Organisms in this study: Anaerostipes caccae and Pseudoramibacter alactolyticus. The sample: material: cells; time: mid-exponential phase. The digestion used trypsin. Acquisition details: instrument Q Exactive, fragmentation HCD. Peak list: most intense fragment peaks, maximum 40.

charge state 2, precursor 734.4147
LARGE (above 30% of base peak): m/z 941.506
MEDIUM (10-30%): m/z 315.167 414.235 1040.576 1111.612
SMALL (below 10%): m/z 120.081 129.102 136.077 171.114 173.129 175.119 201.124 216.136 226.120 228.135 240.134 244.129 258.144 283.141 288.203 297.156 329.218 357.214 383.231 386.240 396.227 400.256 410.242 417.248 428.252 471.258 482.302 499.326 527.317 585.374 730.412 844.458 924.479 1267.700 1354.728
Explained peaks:
y1	175.119
y2	288.203
y3	417.248
y6	730.412
y7	844.458
y8	941.506
y8 2+	471.258
y9	1040.576
y10	1111.612
y12	1267.700
y13	1354.728
b2	201.124
b3	258.144
b4	357.214
b5	428.252
b6	527.317
y8-NH3	924.479
b3-H2O	240.134
b5-H2O	410.242
a2	173.129
a4	329.218
a5	400.256
a6	499.326
int VA	171.114
int SGV-H2O	226.120
int GVA	228.135
int SGV	244.129
int PNA	283.141
int SGVA	315.167
int PNAI	396.227
Candidate peptides:
* ISGVAVPNAIEEIR (prob. 99%)
Formula: C64H110N18O21; Theoretical neutral mass: 1466.8093 Da; Share of listed intensity explained: 85%; Bonds covered: 11 of 13; Observed mass: 1466.815 Da; Stretches of unproven order: A9-E11